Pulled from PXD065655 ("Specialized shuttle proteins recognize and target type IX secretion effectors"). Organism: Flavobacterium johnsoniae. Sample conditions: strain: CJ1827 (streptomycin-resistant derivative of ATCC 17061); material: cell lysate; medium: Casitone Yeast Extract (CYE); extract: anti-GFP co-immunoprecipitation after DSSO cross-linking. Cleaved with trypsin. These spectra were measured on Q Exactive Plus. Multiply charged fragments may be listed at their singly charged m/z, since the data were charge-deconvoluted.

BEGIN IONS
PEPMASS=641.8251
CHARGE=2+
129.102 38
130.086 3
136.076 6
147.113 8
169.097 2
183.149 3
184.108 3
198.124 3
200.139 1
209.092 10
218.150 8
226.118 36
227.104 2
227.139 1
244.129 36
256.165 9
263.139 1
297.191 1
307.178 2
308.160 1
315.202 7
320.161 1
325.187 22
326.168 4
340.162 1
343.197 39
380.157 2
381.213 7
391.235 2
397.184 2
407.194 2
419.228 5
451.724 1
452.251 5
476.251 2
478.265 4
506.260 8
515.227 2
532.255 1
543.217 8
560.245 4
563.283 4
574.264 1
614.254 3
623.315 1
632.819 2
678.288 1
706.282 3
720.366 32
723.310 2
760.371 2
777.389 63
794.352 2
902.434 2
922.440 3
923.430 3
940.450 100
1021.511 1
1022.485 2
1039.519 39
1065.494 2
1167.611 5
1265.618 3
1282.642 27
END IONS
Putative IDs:
1. DKVYGPGNAYAK - 0.99
Calculated monoisotopic mass: 1281.6354 Da; Intensity explained: 87%; Bond coverage: 10 of 11; Protein match: Outer membrane protein beta-barrel domain-containing protein (SAMN05444388_101417, O30488); Organism: Flavobacterium johnsoniae; Neutral mass: 1281.636 Da; Residues the ladder does not order: G7-N8
Fragment annotation: 129.102 is y1-H2O; 130.086 is y1-NH3; 136.076 is imm. Y; 147.113 is y1; 200.139 is y2-H2O; 218.150 is y2; 226.118 is b2-H2O; 227.104 is b2-NH3; 244.129 is b2; 263.139 is internal VY; 315.202 is a3; 320.161 is internal VYG; 325.187 is b3-H2O; 326.168 is b3-NH3; 340.162 is internal PGNA; 343.197 is b3; 381.213 is y3; 391.235 is internal KVY; 407.194 is b8-H2O++; 451.724 is b9++; 452.251 is y4; 478.265 is a4; 506.260 is b4; 563.283 is b5; 574.264 is internal PGNAYA; 623.315 is y6; 632.819 is parent-H2O++; 720.366 is y7; 777.389 is y8; 902.434 is b9; 923.430 is y9-NH3; 940.450 is y9; 1022.485 is y10-NH3; 1039.519 is y10; 1065.494 is b10; 1167.611 is y11; 1282.642 is parent